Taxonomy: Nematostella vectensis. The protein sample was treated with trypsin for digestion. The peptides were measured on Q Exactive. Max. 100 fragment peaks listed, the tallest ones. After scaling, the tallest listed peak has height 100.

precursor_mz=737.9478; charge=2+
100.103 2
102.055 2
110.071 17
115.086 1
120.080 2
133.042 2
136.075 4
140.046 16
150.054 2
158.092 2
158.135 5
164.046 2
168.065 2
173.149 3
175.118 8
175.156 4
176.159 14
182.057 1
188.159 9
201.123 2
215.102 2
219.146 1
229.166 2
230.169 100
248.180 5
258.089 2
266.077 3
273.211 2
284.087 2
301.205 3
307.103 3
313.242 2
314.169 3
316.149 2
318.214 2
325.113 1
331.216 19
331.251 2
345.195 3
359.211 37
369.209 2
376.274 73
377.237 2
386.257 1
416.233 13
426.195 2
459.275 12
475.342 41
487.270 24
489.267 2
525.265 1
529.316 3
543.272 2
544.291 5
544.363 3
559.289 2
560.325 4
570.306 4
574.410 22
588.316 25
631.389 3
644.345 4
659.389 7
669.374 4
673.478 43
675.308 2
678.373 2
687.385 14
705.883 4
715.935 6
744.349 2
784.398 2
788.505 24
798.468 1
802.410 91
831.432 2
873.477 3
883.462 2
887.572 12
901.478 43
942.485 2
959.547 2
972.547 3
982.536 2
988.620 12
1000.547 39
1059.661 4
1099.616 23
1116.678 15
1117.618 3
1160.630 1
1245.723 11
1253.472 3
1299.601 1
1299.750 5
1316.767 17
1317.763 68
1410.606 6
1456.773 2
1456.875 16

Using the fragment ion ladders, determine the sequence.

For precursor m/z 737.9478 and charge 2+: neutral mass 1473.881 Da.

y series, C-terminal residue first, counted from water plus a proton (19.018):
y1 376.274: +357.256 = K(+229.16)
y2 475.342: +99.068 = V
y3 574.410: +99.068 = V
y4 673.478: +99.068 = V
y5 788.505: +115.027 = D
y6 887.572: +99.067 = V
y7 988.620: +101.048 = T
y8 1059.661: +71.041 = A
y9 1116.678: +57.017 = G
Spacing between the final y ion and MH+: 358.21 = E with the terminal +229.16

The b series is read from the N-terminus and starts from a proton (1.007):
b1 359.211: +358.204 = E with the terminal +229.16
b2 416.233: +57.022 = G
b3 487.270: +71.037 = A
b4 588.316: +101.046 = T
b5 687.385: +99.069 = V
b6 802.410: +115.025 = D
b7 901.478: +99.068 = V
b8 1000.547: +99.069 = V
b9 1099.616: +99.069 = V
Last b ion to whole peptide (MH+, less water): 357.26 = K(+229.16)

The matching peptide is [TMT6plex]-EGATVDVVVK[TMT6plex]; 1473.881 Da is its calculated mass.

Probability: 0.99
Fragment matches: {"376.27": "y1", "475.34": "y2", "574.41": "y3", "673.48": "y4", "788.51": "y5", "887.57": "y6", "988.62": "y7", "1059.66": "y8", "1116.68": "y9", "359.21": "b1", "416.23": "b2", "487.27": "b3", "588.32": "b4", "687.39": "b5", "802.41": "b6", "901.48": "b7", "1000.55": "b8", "1099.62": "b9", "570.31": "b4-18", "669.37": "b5-18", "784.40": "b6-18", "883.46": "b7-18", "982.54": "b8-18", "331.22": "a1", "459.28": "a3", "560.33": "a4", "659.39": "a5", "972.55": "a8", "201.12": "internal TV", "215.10": "internal VD", "314.17": "internal VDV", "316.15": "internal TVD", "102.06": "imm(E)", "230.17": "intact tag"}